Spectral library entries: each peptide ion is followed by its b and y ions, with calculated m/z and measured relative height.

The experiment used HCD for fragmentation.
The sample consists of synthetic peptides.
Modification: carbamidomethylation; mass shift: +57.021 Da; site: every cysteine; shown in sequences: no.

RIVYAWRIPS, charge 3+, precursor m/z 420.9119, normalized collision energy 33
106.050 2 y1
203.103 38 y2
270.192 24 b2
316.187 4 y3
369.261 89 b3
472.288 29 y4
473.275 100 b7 2+
529.817 5 b8 2+
532.324 55 b4
603.361 18 b5
658.367 63 y5
729.404 35 y6
789.441 7 b6
892.468 5 y7

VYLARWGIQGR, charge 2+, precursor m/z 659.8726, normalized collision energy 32
175.119 46 y1
232.140 17 y2
263.139 100 b2
358.696 1 y6 2+
360.199 15 y3
376.223 31 b3
436.746 7 y7 2+
447.260 7 b4
472.265 11 y8 2+
473.283 8 y4
480.277 2 b8 2+
528.807 14 y9 2+
530.305 46 y5
603.361 34 b5
610.338 14 y10 2+
716.384 92 y6
789.441 6 b6
846.462 13 b7
943.522 4 y8
959.546 25 b8
1056.606 3 y9
1087.605 15 b9
1144.626 22 b10

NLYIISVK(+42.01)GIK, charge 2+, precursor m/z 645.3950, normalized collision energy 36
147.113 11 y1
228.134 76 b2
260.197 4 y2
317.218 34 y3
391.198 100 b3
487.324 59 y4
504.282 7 b4
586.392 22 y5
617.366 2 b5
673.424 71 y6
786.508 96 y7
803.466 3 b7
899.592 62 y8
1062.656 53 y9

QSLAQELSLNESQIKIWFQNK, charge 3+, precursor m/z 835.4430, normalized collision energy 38
147.113 29 y1
216.098 100 b2
261.156 76 y2
329.182 58 b3
389.214 26 y3
400.219 18 b4
482.274 7 y7 2+
528.278 6 b5
536.283 78 y4
722.362 80 y5
767.904 7 y12 2+
824.446 11 y13 2+
835.446 77 y6
963.541 47 y7
1076.625 12 y8
1188.632 7 y20 2+
1204.684 7 y9
1291.716 10 y10
1534.801 7 y12

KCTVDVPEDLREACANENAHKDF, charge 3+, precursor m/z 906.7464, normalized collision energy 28
289.133 29 b2
390.181 8 b3
409.208 37 y3
489.249 13 b4
546.267 16 y4
604.276 18 b5
703.344 26 b6
837.886 100 y14 2+
1008.447 74 y17 2+
1044.467 29 b9
1045.470 11 y9
1057.982 42 y18 2+
1086.986 16 b19 2+
1115.495 53 y19 2+
1155.516 26 b20 2+
1165.029 21 y20 2+
1215.553 39 y21 2+
1295.568 32 y22 2+

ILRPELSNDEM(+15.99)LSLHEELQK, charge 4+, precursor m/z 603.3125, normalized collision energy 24
147.113 11 y1
227.175 18 b2
275.171 3 y2
305.190 13 b5 2+
361.732 28 b6 2+
383.277 14 b3
388.255 4 y3
392.203 5 y6 2+
405.248 47 b7 2+
458.231 5 y11 3+
462.269 10 b8 2+
492.261 15 y8 2+
496.573 9 y12 3+
517.298 3 y4
519.783 18 b9 2+
534.587 21 y13 3+
548.803 19 y9 2+
563.598 14 y14 3+
584.304 6 b10 2+
601.293 4 y15 3+
609.372 67 b5
622.321 48 y10 2+
646.341 7 y5
657.822 4 b11 2+
676.658 7 y17 3+
686.842 48 y11 2+
722.456 66 b6
728.692 63 y18 3+
744.356 100 y12 2+
755.379 6 b19 3+
766.386 73 y19 3+
783.400 10 y6
801.377 88 y13 2+
809.488 30 b7
844.893 57 y14 2+
896.484 3 y7
901.435 3 y15 2+
923.531 7 b8
983.516 7 y8
1011.994 2 b17 2+
1038.558 5 b9
1096.600 5 y9
1372.678 2 y11

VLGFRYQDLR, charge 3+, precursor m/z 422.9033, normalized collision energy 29
175.119 10 y1
213.160 6 b2
288.203 100 y2
403.230 1 y3
499.264 3 y7 2+
527.775 81 y8 2+
531.289 2 y4
584.317 41 y9 2+
694.352 5 y5